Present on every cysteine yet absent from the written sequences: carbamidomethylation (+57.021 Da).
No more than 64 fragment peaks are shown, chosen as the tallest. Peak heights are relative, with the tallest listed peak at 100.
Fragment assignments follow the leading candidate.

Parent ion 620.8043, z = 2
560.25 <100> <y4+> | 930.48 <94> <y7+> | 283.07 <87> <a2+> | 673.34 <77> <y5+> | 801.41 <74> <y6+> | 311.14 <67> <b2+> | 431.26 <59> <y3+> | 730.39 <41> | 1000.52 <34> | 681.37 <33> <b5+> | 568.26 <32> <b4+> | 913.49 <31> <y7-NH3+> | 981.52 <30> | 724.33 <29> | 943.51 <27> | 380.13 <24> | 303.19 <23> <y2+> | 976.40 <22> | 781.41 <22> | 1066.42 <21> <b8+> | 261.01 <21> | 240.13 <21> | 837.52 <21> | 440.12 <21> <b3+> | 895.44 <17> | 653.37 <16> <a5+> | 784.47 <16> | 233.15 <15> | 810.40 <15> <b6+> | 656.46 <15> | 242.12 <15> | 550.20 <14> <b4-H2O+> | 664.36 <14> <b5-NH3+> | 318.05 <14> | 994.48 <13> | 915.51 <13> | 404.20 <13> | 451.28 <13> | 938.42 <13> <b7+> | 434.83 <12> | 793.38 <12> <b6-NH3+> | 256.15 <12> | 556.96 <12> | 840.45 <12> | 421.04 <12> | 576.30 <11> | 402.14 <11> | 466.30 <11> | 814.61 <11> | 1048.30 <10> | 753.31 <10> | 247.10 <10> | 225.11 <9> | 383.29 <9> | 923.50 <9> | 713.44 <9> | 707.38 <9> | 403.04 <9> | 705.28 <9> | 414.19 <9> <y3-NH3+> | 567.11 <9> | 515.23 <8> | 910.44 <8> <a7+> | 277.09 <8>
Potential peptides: {"YFEQLEQQR": "secure"}
Theoretical neutral mass: 1239.5884 Da
Precursor error: +4.5 ppm
Share of listed intensity explained: 56%
Backbone bonds with an ion: 7 of 8
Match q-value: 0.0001
Neutral mass: 1239.594 Da
Order not shown by the fragments: Y1-F2

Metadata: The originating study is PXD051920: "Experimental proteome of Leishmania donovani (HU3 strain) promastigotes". Taxonomy: Leishmania donovani. Experimental condition: strain: HU3; material: promastigote cells; time: mid-logarithmic growth phase; medium: RPMI with 10% fetal bovine serum and hemin. The digestion used trypsin. Acquisition instrument: LTQ Orbitrap Velos. Fragment m/z values are accurate only to about 0.5.